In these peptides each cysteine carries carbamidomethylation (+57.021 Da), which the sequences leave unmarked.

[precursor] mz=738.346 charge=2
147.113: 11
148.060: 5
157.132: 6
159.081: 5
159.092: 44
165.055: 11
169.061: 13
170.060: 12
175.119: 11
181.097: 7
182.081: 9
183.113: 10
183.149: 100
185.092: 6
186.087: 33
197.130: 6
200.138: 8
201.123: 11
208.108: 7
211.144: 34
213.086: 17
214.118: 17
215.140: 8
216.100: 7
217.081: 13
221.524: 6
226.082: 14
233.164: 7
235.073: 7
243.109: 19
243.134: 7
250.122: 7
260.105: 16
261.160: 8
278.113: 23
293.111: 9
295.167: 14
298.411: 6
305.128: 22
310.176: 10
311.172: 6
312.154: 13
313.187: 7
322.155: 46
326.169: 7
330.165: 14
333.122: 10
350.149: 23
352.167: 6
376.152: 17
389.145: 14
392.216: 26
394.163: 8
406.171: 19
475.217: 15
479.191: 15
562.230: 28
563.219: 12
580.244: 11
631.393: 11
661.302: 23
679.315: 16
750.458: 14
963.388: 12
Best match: WYETVYNQPIY, very strong, 99%
Mods: none
Formula: C72H94N14O20
Monoisotopic mass: 1474.6769 Da
Cleavages seen: 7 of 10
Peptide ends: one end was not made by the enzyme
Fragment ions: 159.092 Imm-W, 182.081 y1, 295.167 y2, 312.154 internal ETV-18, 322.155 a2, 330.165 internal ETV, 350.149 b2, 376.152 internal YET-18, 392.216 y3, 394.163 internal YET, 406.171 internal YNQ, 479.191 b3, 562.230 b4-18, 580.244 b4, 661.302 b5-18, 679.315 b5

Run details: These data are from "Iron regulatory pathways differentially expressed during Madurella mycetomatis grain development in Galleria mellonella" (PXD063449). Sample origin: Madurella mycetomatis. Sample details: strain: MM55; material: mycelia; treatment: iron limitation; time: 7 days; medium: iron-deplete yeast nitrogen base with glucose and glutamine, pH 6.5; extract: SDS lysate, FASP tryptic digest. The digesting enzyme was trypsin. Spectra were recorded on Q Exactive using HCD fragmentation.